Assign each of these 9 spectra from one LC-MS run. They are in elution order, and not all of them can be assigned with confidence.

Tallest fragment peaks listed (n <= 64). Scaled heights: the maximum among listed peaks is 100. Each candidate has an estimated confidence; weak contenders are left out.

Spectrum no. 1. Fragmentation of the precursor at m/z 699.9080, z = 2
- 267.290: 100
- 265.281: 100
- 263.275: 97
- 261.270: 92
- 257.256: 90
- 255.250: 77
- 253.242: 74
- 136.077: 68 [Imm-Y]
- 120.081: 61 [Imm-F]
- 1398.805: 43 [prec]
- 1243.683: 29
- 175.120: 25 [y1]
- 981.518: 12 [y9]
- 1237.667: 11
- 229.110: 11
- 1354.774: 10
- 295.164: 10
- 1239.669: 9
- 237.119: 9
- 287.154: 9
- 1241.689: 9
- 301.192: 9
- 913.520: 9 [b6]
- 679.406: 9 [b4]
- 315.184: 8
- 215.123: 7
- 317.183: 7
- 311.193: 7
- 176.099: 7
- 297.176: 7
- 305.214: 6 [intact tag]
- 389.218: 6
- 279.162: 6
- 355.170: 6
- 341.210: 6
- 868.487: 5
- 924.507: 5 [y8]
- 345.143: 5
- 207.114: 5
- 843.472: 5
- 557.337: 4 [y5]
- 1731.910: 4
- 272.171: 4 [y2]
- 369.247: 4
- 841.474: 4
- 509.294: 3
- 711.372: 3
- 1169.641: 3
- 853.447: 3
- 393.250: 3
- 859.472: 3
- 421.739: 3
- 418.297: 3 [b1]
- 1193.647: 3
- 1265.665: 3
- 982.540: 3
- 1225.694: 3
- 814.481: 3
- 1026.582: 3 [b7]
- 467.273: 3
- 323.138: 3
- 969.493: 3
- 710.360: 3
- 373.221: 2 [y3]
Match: (+304.21)-IGGFYALTPR
Probability correct: 0.90
Chemical formula: C60[13C]7H104N14[15N]2O16
Cleavages seen: 8 of 9

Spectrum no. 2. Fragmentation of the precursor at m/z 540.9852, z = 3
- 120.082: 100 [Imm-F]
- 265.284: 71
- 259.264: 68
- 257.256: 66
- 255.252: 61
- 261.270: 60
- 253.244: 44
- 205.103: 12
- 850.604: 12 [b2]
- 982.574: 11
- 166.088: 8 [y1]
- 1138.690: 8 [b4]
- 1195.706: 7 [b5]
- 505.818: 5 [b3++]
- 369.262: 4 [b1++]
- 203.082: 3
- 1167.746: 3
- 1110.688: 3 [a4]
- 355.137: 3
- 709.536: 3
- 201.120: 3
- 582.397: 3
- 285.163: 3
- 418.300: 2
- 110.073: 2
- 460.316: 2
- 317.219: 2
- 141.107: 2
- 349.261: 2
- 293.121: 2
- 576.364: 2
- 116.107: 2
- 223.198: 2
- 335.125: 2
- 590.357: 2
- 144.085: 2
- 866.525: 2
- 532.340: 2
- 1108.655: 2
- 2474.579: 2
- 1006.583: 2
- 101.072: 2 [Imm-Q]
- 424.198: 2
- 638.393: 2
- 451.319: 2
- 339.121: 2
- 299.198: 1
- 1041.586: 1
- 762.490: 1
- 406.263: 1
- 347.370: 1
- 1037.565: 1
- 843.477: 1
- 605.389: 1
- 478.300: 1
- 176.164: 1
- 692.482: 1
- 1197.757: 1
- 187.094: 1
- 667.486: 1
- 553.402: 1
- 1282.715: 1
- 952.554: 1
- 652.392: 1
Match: (+304.21)-K(+304.21)LC(+57.02)QGLFF
Probability correct: 0.75
Next best: anything else (confidence 0.25)

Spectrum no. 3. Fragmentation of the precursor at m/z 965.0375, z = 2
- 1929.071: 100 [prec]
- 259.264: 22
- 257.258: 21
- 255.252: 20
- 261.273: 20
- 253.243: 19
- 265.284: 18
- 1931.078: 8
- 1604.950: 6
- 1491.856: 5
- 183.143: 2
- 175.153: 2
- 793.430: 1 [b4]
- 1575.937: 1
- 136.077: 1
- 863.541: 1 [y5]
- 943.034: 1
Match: (+304.21)-C(+57.02)NLTSWGELLK(+304.21)
Probability correct: 0.60
Next best: anything else (confidence 0.40)

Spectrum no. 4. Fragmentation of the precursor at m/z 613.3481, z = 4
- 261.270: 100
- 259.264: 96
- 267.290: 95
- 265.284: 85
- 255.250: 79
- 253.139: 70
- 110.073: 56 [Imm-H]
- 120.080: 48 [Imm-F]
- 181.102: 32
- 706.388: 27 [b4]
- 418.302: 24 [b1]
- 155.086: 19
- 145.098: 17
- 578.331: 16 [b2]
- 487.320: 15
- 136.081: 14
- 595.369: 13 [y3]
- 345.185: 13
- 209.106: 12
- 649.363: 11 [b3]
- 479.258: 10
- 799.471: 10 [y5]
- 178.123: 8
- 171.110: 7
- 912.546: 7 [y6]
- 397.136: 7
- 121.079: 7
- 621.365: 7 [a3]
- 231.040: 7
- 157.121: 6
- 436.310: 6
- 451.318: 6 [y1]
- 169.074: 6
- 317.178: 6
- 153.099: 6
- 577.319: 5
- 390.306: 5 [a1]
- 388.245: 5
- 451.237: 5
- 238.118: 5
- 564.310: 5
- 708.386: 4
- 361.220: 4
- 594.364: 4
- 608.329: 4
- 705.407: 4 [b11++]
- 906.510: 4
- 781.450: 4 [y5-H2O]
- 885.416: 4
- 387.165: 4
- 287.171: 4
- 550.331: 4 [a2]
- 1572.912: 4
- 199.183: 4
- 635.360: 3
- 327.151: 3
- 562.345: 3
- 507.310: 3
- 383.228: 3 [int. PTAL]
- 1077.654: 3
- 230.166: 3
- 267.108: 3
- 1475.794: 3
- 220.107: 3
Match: (+304.21)-IC(+57.02)AGPTALLAHEIGFGSK(+304.21)
Probability correct: 0.95
Chemical formula: C98[13C]14H182N24[15N]4O30S
Cleavages seen: 9 of 17

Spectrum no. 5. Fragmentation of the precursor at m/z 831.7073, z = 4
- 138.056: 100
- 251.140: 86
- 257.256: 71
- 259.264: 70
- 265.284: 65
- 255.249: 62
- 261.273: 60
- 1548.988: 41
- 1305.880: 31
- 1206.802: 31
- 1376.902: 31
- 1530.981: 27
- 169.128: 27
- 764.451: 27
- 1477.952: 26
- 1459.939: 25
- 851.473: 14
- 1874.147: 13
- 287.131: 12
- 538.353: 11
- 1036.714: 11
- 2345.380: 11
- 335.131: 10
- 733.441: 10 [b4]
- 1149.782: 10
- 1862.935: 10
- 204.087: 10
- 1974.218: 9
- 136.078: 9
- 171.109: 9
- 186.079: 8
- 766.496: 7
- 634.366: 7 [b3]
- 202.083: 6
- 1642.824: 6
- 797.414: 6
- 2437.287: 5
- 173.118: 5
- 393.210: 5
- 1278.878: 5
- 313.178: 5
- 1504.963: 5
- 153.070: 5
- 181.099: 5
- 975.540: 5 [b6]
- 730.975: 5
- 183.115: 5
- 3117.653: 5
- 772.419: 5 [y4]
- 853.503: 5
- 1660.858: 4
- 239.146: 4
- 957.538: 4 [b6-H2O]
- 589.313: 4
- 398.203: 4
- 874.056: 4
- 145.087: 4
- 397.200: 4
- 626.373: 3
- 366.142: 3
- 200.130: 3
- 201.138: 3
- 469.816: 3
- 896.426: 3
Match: (+304.21)-LSEVQNMASEEK(+304.21)LEQLLSSM(+15.99)K(+304.21) as its M+1 isotope
Probability correct: 0.50
Next best: anything else (confidence 0.50)

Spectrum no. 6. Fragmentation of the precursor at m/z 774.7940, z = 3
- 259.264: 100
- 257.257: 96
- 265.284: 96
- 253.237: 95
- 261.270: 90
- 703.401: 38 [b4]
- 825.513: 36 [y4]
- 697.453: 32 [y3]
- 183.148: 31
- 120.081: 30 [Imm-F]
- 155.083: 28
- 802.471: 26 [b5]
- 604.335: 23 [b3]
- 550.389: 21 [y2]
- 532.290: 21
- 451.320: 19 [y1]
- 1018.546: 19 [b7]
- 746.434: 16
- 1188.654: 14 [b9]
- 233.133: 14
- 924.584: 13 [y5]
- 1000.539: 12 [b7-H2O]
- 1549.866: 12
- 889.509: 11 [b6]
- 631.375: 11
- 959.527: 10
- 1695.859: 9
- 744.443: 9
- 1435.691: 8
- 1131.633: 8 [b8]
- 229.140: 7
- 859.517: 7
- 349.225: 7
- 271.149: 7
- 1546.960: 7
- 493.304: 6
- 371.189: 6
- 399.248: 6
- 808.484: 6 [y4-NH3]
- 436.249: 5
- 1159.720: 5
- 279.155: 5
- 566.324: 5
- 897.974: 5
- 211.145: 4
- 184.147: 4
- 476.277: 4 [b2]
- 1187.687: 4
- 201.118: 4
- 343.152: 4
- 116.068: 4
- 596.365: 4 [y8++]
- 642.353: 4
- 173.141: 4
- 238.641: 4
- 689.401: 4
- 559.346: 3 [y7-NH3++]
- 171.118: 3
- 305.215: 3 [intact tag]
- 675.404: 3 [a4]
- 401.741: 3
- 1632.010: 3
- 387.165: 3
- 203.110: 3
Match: (+304.21)-GNQVVSELGPIVQFVK(+304.21)
Probability correct: 0.99
Chemical formula: C94[13C]14H178N22[15N]4O29
Cleavages seen: 13 of 15

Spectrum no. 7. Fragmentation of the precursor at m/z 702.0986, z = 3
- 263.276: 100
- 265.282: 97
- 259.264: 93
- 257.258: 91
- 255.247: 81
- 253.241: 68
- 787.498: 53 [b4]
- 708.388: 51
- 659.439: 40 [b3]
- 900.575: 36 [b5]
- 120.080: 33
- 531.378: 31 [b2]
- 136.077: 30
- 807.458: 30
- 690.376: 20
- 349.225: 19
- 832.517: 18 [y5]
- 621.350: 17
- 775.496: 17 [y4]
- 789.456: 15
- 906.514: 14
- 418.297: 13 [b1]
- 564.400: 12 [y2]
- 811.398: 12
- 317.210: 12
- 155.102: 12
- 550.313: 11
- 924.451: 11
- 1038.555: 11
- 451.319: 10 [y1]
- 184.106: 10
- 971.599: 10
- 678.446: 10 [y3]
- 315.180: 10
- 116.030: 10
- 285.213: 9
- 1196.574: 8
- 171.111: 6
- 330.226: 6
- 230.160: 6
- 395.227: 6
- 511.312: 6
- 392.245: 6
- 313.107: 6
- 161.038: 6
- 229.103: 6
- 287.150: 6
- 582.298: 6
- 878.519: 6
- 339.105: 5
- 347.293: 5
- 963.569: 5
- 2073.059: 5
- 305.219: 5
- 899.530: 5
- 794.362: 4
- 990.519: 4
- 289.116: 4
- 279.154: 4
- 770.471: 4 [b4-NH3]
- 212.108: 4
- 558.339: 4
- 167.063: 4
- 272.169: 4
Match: (+304.21)-ILQQLAVAMGPNIK(+304.21)
Probability correct: 0.99
Chemical formula: C83[13C]14H168N20[15N]4O24S
Cleavages seen: 10 of 13

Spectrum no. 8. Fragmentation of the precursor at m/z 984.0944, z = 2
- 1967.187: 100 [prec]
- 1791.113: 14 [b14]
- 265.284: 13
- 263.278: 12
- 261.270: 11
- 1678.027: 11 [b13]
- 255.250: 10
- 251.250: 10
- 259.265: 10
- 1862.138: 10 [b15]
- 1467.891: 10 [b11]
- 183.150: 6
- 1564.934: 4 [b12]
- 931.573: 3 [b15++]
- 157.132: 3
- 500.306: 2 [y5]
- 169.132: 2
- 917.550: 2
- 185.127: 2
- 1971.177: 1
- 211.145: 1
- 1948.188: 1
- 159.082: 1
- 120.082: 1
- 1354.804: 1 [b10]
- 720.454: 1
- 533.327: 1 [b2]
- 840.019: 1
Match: (+304.21)-IDLRPVLGEGLPILAS
Probability correct: 0.90
Chemical formula: C84[13C]7H156N20[15N]2O25
Cleavages seen: 7 of 15

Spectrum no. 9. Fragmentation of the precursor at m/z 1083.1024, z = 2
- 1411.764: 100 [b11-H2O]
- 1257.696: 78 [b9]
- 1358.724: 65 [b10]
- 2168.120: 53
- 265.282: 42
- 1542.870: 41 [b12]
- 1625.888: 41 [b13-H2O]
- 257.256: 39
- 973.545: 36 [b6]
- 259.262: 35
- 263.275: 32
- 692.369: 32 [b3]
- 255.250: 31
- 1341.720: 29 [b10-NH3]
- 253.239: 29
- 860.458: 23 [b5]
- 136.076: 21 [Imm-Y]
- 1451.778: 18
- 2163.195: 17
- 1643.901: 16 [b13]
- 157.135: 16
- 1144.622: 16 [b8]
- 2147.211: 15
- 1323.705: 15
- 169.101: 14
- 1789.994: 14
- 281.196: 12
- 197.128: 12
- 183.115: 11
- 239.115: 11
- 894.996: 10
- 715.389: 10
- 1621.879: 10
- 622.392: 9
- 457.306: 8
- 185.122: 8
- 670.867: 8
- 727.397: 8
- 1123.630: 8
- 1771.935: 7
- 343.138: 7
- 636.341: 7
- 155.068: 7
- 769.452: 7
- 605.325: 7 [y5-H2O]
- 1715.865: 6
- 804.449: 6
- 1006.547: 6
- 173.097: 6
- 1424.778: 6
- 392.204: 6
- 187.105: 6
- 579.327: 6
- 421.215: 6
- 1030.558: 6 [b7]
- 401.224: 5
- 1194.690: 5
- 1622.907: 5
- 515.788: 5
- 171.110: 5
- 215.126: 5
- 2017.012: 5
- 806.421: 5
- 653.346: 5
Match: (+304.21)-C(+57.02)LNPALGNLTALTYLNL
Probability correct: 0.99
Chemical formula: C91[13C]7H162N22[15N]2O28S
Cleavages seen: 9 of 16

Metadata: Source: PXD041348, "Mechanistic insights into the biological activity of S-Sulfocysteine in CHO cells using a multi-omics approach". Sample origin: Cricetulus griseus. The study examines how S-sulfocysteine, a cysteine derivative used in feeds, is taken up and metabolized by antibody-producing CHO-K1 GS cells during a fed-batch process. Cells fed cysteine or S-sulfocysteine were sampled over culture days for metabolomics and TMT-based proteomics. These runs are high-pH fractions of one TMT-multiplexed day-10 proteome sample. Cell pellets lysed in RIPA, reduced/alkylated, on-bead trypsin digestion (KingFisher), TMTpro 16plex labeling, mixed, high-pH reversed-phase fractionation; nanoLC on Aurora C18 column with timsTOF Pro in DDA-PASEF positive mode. Sample details: run type: fraction series; strain: CHO-K1 GS; material: cells; extract: tryptic peptides, high pH reversed-phase fraction; fraction: fraction 4. Proteins were cut into peptides with trypsin. Acquisition instrument: timsTOF Pro.